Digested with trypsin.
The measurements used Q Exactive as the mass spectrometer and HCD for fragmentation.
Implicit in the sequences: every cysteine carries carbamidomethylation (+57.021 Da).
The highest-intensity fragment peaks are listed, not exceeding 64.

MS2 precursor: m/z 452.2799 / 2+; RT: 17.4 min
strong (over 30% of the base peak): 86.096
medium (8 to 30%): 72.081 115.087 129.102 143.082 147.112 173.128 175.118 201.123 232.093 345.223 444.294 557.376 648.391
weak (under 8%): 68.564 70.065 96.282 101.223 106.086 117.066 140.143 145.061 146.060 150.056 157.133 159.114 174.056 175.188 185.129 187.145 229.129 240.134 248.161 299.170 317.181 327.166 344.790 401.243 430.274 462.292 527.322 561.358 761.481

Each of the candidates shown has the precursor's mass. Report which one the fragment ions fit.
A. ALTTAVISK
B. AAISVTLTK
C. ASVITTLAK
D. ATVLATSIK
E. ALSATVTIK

Answer B: AAISVTLTK. Matches (b and y ions) = 2 for A, 7 for B, 1 for C, 1 for D and 3 for E.

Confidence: almost certain
Matched peaks: 72.081 imm. V, 86.096 imm. L/I, 115.087 a2+, 129.102 y1-H2O+, 143.082 b2+, 147.112 y1+, 157.133 internal AI-CO, 173.128 internal IS-CO, 185.129 internal AI, 201.123 internal IS, 248.161 y2+, 462.292 y4+, 561.358 y5+, 648.391 y6+, 761.481 y7+